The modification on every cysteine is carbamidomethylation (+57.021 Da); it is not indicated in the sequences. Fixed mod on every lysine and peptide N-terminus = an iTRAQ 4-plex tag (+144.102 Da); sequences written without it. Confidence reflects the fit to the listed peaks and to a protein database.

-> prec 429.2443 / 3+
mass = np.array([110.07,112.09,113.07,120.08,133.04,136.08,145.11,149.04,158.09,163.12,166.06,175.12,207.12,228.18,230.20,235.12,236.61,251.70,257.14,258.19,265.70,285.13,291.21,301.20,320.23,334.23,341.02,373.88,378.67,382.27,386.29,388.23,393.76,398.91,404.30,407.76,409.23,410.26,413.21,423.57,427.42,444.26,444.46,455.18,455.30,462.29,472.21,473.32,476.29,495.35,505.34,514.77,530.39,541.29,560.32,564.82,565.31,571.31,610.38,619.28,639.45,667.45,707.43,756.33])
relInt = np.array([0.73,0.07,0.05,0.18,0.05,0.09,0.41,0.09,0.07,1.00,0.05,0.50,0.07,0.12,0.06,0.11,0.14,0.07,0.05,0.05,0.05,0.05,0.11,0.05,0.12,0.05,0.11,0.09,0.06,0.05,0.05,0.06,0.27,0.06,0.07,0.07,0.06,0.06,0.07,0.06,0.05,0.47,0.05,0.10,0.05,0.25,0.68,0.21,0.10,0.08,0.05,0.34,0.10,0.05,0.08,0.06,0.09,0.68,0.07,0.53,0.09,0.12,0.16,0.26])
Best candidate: LKHFHCR
Reliability: near certain
Modified residues: only the fixed ones; Calculated mass: 1284.7117 Da; Precursor mass error: -0.5 ppm; Backbone bonds with an ion: 6 of 6; Neutral mass: 1284.711 Da; Stretches of unproven order: none
Marked peaks: 110.07 is immonium H, 472.21 is y3, 619.28 is y4, 175.12 is y1, 145.11 is tag ion, 514.77 is y6 2+, 756.33 is y5, 120.08 is immonium F, 236.61 is y3 2+, 667.45 is b3, 530.39 is b2, 455.18 is y3-NH3, 476.29 is b5 2+, 639.45 is a3, 407.76 is b4 2+, 158.09 is y1-NH3, 112.09 is immonium R-NH3, 378.67 is y5 2+, 410.26 is int. KH, 230.20 is a1, 423.57 is parent-NH3 3+, 133.04 is immonium C(cam), 285.13 is int. HF, 382.27 is int. KH-CO, 257.14 is int. HF-CO, 265.70 is b2 2+, 258.19 is b1, 334.23 is b3 2+

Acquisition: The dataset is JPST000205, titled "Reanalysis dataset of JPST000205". Sample: Homo sapiens. Experimental condition: strain: HCT116; material: cells; health: colorectal cancer; itraq mix: metastatic clone (116, 117) vs non-metastatic parent clone (114, 115). Protease: trypsin. Recorded on LTQ Orbitrap Velos.